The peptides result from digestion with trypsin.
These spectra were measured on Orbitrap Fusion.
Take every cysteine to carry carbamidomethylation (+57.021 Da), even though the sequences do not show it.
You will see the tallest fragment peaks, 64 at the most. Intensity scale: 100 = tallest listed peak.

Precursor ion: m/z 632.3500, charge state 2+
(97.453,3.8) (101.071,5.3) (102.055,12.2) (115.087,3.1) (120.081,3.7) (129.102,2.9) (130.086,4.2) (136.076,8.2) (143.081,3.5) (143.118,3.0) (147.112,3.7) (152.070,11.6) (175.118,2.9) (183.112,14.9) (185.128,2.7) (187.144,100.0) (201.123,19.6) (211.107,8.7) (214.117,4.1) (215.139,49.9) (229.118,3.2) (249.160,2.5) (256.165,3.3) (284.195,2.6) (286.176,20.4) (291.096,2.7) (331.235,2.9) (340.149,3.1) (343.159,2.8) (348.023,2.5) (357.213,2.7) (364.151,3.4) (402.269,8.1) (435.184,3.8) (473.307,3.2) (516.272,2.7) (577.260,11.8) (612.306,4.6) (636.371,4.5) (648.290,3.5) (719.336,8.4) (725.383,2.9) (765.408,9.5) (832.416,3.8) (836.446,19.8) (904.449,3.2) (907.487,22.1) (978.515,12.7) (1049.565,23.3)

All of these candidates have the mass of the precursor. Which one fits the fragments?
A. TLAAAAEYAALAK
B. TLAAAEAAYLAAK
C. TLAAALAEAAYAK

TLAAAAEYAALAK, labeled A.

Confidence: 99%
Marked peaks:
* 147.112 = y1
* 331.235 = y3
* 402.269 = y4
* 473.307 = y5
* 636.371 = y6
* 765.408 = y7
* 836.446 = y8
* 907.487 = y9
* 978.515 = y10
* 1049.565 = y11
* 215.139 = b2
* 286.176 = b3
* 357.213 = b4
* 129.102 = y1-H2O
* 130.086 = y1-NH3
* 201.123 = y2-NH3
* 187.144 = a2
* 115.087 = internal-AA-CO
* 143.081 = internal-AA
* 185.128 = internal-LA
* 214.117 = internal-AAA
* 256.165 = internal-LAA
* 343.159 = internal-AAAE
* 364.151 = internal-AEY
* 435.184 = internal-AAEY
* 102.055 = immonium E
* 136.076 = immonium Y